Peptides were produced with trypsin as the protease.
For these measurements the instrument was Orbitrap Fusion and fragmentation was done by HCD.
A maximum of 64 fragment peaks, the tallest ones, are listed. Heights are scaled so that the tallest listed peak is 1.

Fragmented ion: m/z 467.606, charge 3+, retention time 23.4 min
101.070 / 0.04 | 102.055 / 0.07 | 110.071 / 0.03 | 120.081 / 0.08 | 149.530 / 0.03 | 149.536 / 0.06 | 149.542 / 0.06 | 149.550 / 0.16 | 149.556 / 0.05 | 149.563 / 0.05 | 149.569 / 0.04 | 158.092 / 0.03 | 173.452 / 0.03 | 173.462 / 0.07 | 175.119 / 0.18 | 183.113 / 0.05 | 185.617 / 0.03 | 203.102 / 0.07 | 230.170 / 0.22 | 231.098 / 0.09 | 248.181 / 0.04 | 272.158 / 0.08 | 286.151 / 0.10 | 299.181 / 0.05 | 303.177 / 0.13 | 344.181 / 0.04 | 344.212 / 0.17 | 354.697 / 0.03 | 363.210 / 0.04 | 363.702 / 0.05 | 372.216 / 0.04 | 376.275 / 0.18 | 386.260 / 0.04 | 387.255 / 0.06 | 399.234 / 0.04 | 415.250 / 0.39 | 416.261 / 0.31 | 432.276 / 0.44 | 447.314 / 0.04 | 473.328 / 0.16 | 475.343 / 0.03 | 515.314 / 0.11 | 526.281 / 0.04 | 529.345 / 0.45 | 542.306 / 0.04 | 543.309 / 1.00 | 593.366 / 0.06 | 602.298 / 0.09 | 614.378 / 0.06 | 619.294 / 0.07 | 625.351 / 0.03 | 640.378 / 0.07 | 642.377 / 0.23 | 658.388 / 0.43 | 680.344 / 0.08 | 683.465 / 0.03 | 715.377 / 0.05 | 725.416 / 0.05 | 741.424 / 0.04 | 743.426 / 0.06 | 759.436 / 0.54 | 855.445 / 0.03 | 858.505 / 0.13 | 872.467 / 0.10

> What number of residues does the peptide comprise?
Its length is 10 residues.

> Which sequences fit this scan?
[TMT6plex]-NAQVTELLQR
Match confidence: 99%
Not ruled out: n/a

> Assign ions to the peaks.
m/z 101.070: imm(Q)
m/z 102.055: imm(E)
m/z 158.092: y1-NH3
m/z 175.119: y1
m/z 203.102: TE-CO internal
m/z 230.170: whole tag
m/z 231.098: TE internal
m/z 286.151: y2-NH3
m/z 303.177: y2
m/z 344.181: TEL internal
m/z 344.212: b1
m/z 387.255: a2
m/z 399.234: y3-NH3
m/z 415.250: b2
m/z 416.261: y3
m/z 515.314: a3
m/z 526.281: b3-NH3
m/z 529.345: y4
m/z 543.309: b3
m/z 614.378: a4
m/z 625.351: b4-NH3
m/z 640.378: y5-H2O
m/z 642.377: b4
m/z 658.388: y5
m/z 725.416: b5-H2O
m/z 741.424: y6-H2O
m/z 743.426: b5
m/z 759.436: y6
m/z 855.445: b6-NH3
m/z 858.505: y7
m/z 872.467: b6

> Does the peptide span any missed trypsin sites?
None were missed.